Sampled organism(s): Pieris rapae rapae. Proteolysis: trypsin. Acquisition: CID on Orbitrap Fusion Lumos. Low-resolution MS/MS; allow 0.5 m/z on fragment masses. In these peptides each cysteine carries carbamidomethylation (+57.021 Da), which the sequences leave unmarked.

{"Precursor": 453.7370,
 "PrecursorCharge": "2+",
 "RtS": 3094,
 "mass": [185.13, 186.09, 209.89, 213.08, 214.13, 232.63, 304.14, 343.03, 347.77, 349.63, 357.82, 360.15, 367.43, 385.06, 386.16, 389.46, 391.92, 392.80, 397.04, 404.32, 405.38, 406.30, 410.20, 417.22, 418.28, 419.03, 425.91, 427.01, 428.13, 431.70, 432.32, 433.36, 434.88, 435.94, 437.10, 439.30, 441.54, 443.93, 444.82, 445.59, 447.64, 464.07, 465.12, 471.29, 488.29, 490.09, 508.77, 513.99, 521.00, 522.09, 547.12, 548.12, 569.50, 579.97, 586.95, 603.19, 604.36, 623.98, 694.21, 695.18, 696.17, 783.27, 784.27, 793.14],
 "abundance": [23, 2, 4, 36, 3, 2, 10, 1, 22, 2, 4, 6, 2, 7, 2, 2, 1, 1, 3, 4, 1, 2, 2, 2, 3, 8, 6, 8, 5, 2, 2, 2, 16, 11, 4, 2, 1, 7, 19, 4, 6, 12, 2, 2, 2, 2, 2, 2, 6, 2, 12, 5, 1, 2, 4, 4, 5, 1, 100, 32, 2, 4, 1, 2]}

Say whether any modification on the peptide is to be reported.
None.

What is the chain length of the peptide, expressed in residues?
Its length is 8 residues.

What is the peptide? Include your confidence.
LVFGADER (prob. 0.99)

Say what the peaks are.
694.21: y6, 213.08: b2, 695.18: y6+i, 185.13: a2, 347.77: y6(2+), 444.82: precursor-H2O(2+), 547.12: y5, 304.14: y2, 419.03: y3, 360.15: b3, 548.12: y5+i, 603.19: b6

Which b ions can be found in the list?
b2, b3 and b6.

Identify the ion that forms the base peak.
That peak, m/z 694.21, is y6: the last 6 residues (FGADER), charge 1+.

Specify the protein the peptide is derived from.
Uncharacterized protein (PIBRA_LOCUS6752, A0A9P0TDD6, Pieris brassicae), residues 372 to 379 (other genes whose proteins hold it: 1).

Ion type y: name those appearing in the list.
y2, y3, y5 and y6.